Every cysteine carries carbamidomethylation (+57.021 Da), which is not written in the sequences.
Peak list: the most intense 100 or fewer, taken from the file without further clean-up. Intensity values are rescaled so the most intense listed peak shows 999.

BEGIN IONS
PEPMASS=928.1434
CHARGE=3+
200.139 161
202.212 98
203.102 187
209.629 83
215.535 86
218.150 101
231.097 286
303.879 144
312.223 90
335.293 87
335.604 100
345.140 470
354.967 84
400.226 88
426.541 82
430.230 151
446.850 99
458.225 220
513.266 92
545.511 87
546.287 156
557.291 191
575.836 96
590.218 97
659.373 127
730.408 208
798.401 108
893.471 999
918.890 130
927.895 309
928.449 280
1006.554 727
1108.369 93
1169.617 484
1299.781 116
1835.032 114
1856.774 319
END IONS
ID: TENIVIKEPTTGDNTYIYAINDVAK, probability 90%
Molecular formula: C123H196N30O43; Theoretical neutral mass: 2781.4073 Da; Bonds covered: 11 of 24; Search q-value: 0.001; From protein: Blue (type 1) copper domain-containing protein (NVIE_024190, A0A060HJE2); Precursor neutral mass: 2781.408 Da; Residues whose order the peaks leave open: T1-E2, I6-T15, N21-V23, A24-K25
Labelled peaks:
* 200.14 = y2-H2O
* 203.10 = a2
* 218.15 = y2
* 231.10 = b2
* 345.14 = b3
* 430.23 = a4
* 458.23 = b4
* 546.29 = y5
* 557.29 = b5
* 659.37 = y6
* 730.41 = y7
* 798.40 = b15-H2O^2
* 893.47 = y8
* 1006.55 = y9
* 1169.62 = y10

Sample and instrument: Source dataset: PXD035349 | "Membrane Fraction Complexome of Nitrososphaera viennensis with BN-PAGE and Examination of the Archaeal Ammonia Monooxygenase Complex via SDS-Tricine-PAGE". Sample origin: Nitrososphaera viennensis EN76. Conditions of this sample: strain: EN76; material: membrane fraction; medium: freshwater medium with ammonium chloride and pyruvate; setting: continuous bioreactor culture; extract: n-dodecyl-beta-D-maltoside solubilised membrane proteins, gel bands. Peptides were generated by digestion with trypsin. Tandem mass spectra were obtained on Q Exactive HF. Where isotope peaks gave a fragment's charge, it was converted to its singly charged m/z.